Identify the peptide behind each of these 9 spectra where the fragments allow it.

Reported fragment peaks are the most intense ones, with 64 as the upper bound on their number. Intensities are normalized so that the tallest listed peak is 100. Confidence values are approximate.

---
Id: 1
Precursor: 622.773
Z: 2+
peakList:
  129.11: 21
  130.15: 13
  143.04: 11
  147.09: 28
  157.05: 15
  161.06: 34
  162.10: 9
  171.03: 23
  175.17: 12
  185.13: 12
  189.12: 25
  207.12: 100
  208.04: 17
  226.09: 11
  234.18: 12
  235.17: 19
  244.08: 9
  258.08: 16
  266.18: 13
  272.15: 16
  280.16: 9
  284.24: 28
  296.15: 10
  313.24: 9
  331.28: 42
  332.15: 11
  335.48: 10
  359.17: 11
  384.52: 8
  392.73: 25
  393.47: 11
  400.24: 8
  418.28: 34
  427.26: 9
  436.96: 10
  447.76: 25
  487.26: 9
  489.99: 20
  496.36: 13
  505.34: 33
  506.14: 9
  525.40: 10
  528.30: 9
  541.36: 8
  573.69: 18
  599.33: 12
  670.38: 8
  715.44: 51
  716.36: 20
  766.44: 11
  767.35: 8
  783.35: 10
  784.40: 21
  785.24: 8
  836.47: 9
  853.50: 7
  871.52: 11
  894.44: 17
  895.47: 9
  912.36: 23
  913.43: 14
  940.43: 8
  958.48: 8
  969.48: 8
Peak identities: 147.09: y1 +K, 234.18: y2 +S, 331.28: y3 +P, 418.28: y4 +S, 505.34: y5 +S, 715.44: y7 +PL, 969.48: y9 +SS[+79.9663], 189.12: b2 +TS, 129.11: y1-H2O, 313.24: y3-H2O, 400.24: y4-H2O, 487.26: y5-H2O, 784.40: y8-H3PO4, 871.52: y9-H3PO4, 958.48: y10-H3PO4, 171.03: b2-H2O, 258.08: b3-H2O, 161.06: a2, 506.14: y5 isotope, 716.36: y7 isotope, 785.24: y8-H3PO4 isotope
Peptide: TSSSS[+79.9663]PLSSPSK (high)
Protein: Testis-expressed protein 2 (Tex2, Q6ZPJ0)

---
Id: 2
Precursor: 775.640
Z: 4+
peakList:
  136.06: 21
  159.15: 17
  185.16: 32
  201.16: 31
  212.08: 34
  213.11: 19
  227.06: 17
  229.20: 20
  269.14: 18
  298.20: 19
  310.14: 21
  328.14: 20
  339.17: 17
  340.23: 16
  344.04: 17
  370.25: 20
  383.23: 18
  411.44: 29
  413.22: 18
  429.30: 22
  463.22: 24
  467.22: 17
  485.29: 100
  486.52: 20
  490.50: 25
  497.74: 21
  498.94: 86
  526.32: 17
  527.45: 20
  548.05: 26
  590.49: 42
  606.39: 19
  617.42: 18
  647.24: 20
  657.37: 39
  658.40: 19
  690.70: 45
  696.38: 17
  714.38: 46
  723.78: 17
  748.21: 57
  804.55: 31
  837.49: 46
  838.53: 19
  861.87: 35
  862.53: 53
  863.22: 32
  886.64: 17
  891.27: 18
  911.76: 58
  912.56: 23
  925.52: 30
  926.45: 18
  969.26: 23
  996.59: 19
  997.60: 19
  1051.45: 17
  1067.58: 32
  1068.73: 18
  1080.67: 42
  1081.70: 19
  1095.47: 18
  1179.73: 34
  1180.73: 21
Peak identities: 485.29: y5, 837.49: y9, 1080.67: y11 +SR, 1179.73: y12 +V, 590.49: y12++, 690.70: y14++ +SL, 748.21: y15++ +D, 804.55: y16++ +L, 861.87: y17++ +D, 911.76: y18++ +V, 370.25: y4-H2O, 310.14: b3-H3PO4, 657.37: b6-H3PO4, 714.38: b7-H3PO4, 925.52: b9-H3PO4, 996.59: b10-H3PO4, 1067.58: b11-H3PO4, 467.22: y5-H2O or a4, 498.94: y15+++ or b10-H3PO4++, 658.40: b6-H3PO4 isotope, 838.53: y9 isotope, 926.45: b9-H3PO4 isotope, 1068.73: b11-H3PO4 isotope, 1081.70: y11 isotope
Peptide: T[+79.9663]PESFLGPNAALVDLDSLVSRPGPTPPGSK (moderate); alternatively TPES[+79.9663]FLGPNAALVDLDSLVSRPGPTPPGSK (very low)
Protein: Epsin-1 (Epn1, Q80VP1)

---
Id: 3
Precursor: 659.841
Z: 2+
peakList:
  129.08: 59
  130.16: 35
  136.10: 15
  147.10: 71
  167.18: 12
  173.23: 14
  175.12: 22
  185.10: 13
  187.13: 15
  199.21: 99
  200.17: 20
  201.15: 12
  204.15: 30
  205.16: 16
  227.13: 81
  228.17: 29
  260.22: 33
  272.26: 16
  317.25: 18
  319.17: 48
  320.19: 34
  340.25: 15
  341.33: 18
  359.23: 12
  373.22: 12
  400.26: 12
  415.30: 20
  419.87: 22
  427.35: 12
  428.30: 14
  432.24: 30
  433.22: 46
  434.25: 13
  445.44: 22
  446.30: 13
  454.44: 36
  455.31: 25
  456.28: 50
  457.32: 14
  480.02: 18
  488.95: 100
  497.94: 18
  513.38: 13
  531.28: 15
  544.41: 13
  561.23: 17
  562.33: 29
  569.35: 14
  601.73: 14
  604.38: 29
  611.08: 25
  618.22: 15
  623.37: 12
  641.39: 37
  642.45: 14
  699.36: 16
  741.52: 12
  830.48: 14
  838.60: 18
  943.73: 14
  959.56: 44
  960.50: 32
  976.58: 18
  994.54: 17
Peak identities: 147.10: y1 +K, 260.22: y2 +L, 359.23: y3 +V, 446.30: y4 +S, 604.38: y6 +SA, 741.52: y7 +H, 838.60: y8 +P, 419.87: y8++, 227.13: b2 +LL, 129.08: y1-H2O, 341.33: y3-H2O, 428.30: y4-H2O, 454.44: y9-H3PO4++, 994.54: y10-H3PO4, 497.94: y10-H3PO4++, 199.21: a2, 611.08: precursor-H3PO4++
Peptide: LLSS[+79.9663]PHSASVLK (high)
Protein: Neuronal PAS domain-containing protein 3 (Npas3, Q9QZQ0)

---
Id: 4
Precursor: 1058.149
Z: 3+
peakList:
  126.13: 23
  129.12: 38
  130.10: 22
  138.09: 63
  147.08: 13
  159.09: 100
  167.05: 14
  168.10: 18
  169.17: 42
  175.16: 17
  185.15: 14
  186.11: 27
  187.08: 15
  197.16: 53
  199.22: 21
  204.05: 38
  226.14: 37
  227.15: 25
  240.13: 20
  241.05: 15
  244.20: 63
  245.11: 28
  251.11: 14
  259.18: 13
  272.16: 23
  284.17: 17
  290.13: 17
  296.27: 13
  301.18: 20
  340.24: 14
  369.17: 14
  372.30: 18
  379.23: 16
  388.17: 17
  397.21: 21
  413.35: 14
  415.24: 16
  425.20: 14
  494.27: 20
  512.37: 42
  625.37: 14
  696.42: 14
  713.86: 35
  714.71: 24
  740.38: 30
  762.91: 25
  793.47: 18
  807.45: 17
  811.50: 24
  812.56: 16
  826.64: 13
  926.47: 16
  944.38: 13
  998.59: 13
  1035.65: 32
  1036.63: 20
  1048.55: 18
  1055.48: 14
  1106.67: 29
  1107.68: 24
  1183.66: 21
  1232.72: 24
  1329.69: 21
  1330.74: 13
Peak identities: none
Peptide: unknown

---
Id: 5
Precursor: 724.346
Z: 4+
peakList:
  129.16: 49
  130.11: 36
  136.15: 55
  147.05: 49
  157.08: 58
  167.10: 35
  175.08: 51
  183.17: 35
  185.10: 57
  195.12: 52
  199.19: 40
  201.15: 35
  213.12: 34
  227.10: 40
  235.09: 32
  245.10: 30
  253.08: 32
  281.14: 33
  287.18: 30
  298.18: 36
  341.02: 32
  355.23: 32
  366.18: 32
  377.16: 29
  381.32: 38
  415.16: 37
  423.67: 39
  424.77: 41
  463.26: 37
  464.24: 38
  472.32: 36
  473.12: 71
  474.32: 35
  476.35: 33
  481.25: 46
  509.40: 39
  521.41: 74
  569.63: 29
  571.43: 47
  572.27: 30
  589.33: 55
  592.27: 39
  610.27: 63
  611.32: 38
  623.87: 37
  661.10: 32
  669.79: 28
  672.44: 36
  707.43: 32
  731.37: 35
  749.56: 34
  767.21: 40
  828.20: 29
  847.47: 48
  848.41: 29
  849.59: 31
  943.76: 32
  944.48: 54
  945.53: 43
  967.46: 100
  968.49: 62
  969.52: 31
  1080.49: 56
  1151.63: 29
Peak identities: none
Peptide: none found

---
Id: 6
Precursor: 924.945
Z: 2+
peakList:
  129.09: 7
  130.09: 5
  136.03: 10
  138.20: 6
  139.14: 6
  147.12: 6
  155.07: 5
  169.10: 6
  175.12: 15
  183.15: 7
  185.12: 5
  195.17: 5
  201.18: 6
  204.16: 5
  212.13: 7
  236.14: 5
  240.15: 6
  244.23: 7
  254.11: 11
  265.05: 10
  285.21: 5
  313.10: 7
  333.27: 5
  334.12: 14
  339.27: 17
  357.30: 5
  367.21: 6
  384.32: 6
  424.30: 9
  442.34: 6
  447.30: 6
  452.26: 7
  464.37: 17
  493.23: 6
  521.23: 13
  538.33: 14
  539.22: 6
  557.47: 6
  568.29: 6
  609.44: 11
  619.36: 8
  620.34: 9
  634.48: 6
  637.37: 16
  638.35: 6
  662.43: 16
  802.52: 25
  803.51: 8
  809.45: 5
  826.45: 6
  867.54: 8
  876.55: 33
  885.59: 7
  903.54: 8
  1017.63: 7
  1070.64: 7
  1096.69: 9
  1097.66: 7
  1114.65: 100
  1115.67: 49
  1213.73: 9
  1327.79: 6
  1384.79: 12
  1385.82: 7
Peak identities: 175.12: y1 +R, 333.27: y3 +SA, 634.48: y6 +STI, 802.52: y8 +PA, 903.54: y9 +T, 452.26: y9++, 1017.63: y10 +N, 1114.65: y11 +P, 1213.73: y12 +V, 1327.79: y13 +N, 1384.79: y14 +G, 265.05: b2 +S[+79.9663]P, 885.59: y9-H2O, 1096.69: y11-H2O, 254.11: b3-H3PO4, 334.12: b3-H2O, 367.21: b4-H3PO4, 447.30: b4-H2O, 424.30: b5-H3PO4, 538.33: b6-H3PO4, 619.36: b6-NH3, 637.37: b7-H3PO4, 539.22: b6-H3PO4 isotope, 638.35: b7-H3PO4 isotope, 803.51: y8 isotope, 1115.67: y11 isotope, 1385.82: y14 isotope
Peptide: S[+79.9663]PSLGNVPNTPASTISAR (moderate); alternatively SPS[+79.9663]LGNVPNTPASTISAR (very low)
Protein: Centrosomal protein of 170 kDa protein B (Cep170b, Q80U49)

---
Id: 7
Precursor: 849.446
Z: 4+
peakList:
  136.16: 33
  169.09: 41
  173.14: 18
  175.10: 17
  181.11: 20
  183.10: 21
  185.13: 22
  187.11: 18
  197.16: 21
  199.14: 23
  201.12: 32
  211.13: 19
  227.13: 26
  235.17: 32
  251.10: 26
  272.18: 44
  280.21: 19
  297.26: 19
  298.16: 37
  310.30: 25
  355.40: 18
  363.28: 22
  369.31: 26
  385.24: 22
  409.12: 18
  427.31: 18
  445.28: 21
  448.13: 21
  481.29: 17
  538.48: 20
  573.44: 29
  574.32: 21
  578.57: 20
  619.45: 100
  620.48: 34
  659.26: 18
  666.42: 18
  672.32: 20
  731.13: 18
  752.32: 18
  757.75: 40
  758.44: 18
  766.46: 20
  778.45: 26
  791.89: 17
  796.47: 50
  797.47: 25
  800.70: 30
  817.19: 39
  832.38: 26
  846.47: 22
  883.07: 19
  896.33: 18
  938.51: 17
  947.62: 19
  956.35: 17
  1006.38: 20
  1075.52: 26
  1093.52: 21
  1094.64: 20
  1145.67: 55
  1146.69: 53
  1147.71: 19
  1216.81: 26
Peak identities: none
Peptide: no peptide assigned

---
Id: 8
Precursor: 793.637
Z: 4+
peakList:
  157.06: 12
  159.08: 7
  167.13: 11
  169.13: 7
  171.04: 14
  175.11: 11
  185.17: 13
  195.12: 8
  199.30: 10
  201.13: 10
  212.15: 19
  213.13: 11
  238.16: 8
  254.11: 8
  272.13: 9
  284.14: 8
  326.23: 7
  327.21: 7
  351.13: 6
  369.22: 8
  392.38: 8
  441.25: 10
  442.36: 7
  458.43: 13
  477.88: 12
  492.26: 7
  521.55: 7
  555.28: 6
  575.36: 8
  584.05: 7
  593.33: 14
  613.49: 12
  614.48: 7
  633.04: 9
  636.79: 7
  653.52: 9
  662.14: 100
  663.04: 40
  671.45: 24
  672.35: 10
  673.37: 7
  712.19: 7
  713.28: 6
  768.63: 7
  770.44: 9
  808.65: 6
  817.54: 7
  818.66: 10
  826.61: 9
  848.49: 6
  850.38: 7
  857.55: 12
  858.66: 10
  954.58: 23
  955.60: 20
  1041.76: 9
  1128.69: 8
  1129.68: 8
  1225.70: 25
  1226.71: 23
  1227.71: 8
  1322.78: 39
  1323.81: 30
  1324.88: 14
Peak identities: 175.11: y1 +R, 458.43: y3 +PW, 671.45: y6 +GGV, 770.44: y7 +V, 857.55: y8 +S, 954.58: y9 +P, 477.88: y9++, 1041.76: y10 +S, 521.55: y10++, 1128.69: y11 +S, 1225.70: y12 +P, 613.49: y12++, 1322.78: y13 +P, 662.14: y13++, 492.26: b5, 593.33: b6 +T, 826.61: b16++, 441.25: y3-NH3, 653.52: y6-H2O, 238.16: b3-H2O, 575.36: b6-H2O, 817.54: b16-H2O++, 672.35: y6 isotope, 1226.71: y12 isotope, 1323.81: y13 isotope
Peptide: GTPVHTPKES[+79.9663]PAGTPNPTPPSSPSVGGVPWR (low); alternatively GTPVHTPKESPAGT[+79.9663]PNPTPPSSPSVGGVPWR (very low); alternatively GTPVHT[+79.9663]PKESPAGTPNPTPPSSPSVGGVPWR (very low)
Protein: Serine/threonine-protein kinase BRSK2 (Brsk2, Q69Z98)

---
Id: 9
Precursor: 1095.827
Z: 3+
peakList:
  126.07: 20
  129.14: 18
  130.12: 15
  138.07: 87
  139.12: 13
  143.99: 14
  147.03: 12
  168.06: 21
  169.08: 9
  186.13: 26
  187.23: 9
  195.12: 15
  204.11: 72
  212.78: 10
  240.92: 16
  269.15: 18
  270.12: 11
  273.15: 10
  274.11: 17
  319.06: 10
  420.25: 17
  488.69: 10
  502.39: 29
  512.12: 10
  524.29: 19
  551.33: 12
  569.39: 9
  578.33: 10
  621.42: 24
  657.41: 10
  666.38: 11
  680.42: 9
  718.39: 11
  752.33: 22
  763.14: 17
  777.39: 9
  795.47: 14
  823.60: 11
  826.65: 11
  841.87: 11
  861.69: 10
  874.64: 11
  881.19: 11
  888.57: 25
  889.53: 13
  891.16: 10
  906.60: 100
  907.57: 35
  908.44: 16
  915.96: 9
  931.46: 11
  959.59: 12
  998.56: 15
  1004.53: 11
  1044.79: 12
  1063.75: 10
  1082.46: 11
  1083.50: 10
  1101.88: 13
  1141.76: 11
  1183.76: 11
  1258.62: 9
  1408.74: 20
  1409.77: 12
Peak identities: 147.03: y1 +K, 319.06: y3 +GD, 420.25: y4 +T, 578.33: y6 +GT, 752.33: y8 +SS, 881.19: y9 +E, 1082.46: y12 +GSG, 1408.74: y15 +PQT, 1044.79: y21++, 1141.76: y23++ +PP, 240.92: b4++, 823.60: b7 +ETL, 1004.53: b8 +T[+79.9663], 129.14: y1-H2O, 269.15: b2-NH3, 906.60: b8-H3PO4, 502.39: b9-H3PO4++, 826.65: b15-H3PO4++, 1258.62: b23-H2O++, 795.47: a7, 907.57: b8-H3PO4 isotope, 1409.77: y15 isotope
Peptide: ERPPETLT[+79.9663]PPPPYGHQPQTGSGESSGTTGDK (high); alternatively ERPPET[+79.9663]LTPPPPYGHQPQTGSGESSGTTGDK (very low)
Protein: Transforming growth factor beta-1-induced transcript 1 protein (Tgfb1i1, Q62219)

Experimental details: Organism: Mus musculus. MS used: Orbitrap Fusion Lumos. Low-resolution MS/MS; allow 0.5 m/z on fragment masses.